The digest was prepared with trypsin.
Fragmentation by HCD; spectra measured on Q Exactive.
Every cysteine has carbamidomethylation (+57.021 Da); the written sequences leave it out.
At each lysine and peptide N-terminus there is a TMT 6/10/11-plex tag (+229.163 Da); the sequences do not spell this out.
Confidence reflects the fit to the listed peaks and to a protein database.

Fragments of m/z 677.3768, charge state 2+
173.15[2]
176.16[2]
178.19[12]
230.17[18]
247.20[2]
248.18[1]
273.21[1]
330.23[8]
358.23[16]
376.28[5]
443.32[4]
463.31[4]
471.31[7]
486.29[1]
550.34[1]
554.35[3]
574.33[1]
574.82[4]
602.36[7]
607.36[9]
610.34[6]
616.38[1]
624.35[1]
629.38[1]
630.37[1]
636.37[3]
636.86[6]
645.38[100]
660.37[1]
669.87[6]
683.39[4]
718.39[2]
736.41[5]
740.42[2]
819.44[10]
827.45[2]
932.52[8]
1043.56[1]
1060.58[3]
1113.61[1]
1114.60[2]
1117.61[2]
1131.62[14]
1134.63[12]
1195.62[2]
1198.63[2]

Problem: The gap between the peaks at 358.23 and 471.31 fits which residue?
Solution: The match is leucine or isoleucine (L/I): gap 113.08, residue mass 113.08.

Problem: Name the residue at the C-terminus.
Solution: That is lysine (K).

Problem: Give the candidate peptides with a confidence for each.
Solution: {"QLM[Oxidation]EGSSK": "firm, 99%"}

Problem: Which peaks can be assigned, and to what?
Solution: 645.38 = precursor-64^2+ | 230.17 = whole tag | 358.23 = b1 | 819.44 = y6-64 | 607.36 = y4 | 932.52 = y7-64 | 330.23 = a1 | 471.31 = b2 | 736.41 = y5 | 376.28 = y1 | 443.32 = a2 | 463.31 = y2 | 683.39 = b4-64 | 554.35 = b3-64 | 740.42 = b5-64 | 718.39 = y5-18 | 827.45 = b6-64 | 550.34 = y3

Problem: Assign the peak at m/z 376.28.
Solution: It is y1 at m/z 376.28: the last residue (K), charge 1+.

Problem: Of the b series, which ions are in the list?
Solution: b1 and b2.

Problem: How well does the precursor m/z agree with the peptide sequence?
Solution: The expected m/z is 677.3760, making the error +1.1 ppm.

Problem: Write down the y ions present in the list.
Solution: y1, y2, y3, y4 and y5.